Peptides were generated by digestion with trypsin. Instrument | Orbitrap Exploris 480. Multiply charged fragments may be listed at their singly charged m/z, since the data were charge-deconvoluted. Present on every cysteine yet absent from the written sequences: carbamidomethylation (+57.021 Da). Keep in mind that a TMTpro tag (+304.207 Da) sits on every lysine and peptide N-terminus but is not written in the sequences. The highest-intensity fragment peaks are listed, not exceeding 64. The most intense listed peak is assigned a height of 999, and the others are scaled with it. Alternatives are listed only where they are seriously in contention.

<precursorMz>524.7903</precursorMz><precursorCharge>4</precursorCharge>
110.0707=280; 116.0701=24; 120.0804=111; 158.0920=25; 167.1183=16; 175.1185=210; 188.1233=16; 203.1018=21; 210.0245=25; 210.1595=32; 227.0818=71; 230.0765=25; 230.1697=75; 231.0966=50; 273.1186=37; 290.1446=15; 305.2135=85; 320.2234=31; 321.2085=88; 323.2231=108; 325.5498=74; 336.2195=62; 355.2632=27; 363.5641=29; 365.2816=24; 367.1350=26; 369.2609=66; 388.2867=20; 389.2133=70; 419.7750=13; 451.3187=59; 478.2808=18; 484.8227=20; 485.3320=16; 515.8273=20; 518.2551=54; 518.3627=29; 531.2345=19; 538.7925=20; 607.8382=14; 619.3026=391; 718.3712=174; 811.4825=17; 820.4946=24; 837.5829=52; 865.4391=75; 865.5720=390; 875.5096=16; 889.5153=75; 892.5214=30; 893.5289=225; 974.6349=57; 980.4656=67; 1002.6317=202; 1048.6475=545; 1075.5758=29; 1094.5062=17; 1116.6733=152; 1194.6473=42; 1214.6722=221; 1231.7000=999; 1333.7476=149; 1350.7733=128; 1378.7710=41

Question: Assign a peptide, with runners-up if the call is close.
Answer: KQHNDFVTEVDR
Certainty: firm
Could also be: none

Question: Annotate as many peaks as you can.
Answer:
y1 175.1185
y2 290.1446
y3 389.2133
y4 518.2551
y5 619.3026
y6 718.3712
y7 865.4391
y8 980.4656
y9 1094.5062
b1++ 369.2609
b2 865.5720
b3 1002.6317
b4 1116.6733
b5 1231.7000
b6 1378.7710
y1-NH3 158.0920
y2-NH3 273.1186
b5-NH3 1214.6722
b5-NH3++ 607.8382
a2 837.5829
a3 974.6349
a6 1350.7733
int TE-CO 203.1018
int ND 230.0765
int TE 231.0966
int HND 367.1350
imm. H 110.0707
imm. F 120.0804
whole tag 305.2135

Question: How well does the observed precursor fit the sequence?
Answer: From the calculated m/z, 524.7900, an error of +0.6 ppm follows.

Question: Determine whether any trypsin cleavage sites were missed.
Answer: Yes, 1; the enzyme did not cut after K1.

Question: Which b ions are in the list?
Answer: b1, b2, b3, b4, b5 and b6.

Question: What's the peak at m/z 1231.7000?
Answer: mz=1231.7000; ion=b5; description=the first 5 residues (KQHND), charge 1+